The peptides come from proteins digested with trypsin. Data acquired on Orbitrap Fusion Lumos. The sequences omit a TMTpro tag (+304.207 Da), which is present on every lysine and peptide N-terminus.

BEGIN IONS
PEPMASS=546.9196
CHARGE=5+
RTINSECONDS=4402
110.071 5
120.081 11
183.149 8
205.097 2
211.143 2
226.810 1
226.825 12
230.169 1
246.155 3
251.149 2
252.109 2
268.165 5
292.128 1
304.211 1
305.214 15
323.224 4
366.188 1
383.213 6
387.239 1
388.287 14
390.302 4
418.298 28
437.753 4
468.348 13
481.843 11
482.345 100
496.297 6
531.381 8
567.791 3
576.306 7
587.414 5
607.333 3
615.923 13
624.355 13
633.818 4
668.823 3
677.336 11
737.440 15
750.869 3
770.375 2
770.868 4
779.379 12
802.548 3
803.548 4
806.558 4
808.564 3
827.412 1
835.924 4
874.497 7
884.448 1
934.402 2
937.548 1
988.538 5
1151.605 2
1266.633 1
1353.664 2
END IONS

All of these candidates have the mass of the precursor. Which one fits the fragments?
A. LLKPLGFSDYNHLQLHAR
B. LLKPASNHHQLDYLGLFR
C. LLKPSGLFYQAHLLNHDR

It's A: LLKPLGFSDYNHLQLHAR.

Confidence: 0.99
Peak assignments: {"110.071": "H immonium", "120.081": "F immonium", "183.149": "PL-28 internal", "205.097": "GF internal", "211.143": "PL internal", "246.155": "y(2)", "251.149": "HL internal", "252.109": "NH internal", "268.165": "PLG internal", "292.128": "GFS internal", "305.214": "cleaved tag", "366.188": "y(3)-17", "383.213": "y(3)", "390.302": "a(1)", "418.298": "b(1)", "437.753": "y(7)^2+", "482.345": "b(3)^2+", "496.297": "y(4)", "531.381": "b(2)", "567.791": "y(9)-17^2+", "576.306": "y(9)^2+", "587.414": "b(5)^2+", "607.333": "y(5)-17", "615.923": "b(6)^2+", "624.355": "y(5)", "633.818": "y(10)^2+", "668.823": "y(11)-17^2+", "677.336": "y(11)^2+", "737.440": "y(6)", "750.869": "y(12)^2+", "770.375": "y(13)-18^2+", "770.868": "y(13)-17^2+", "779.379": "y(13)^2+", "827.412": "y(14)-17^2+", "835.924": "y(14)^2+", "874.497": "y(7)", "884.448": "y(15)^2+", "988.538": "y(8)", "1151.605": "y(9)", "1266.633": "y(10)", "1353.664": "y(11)"}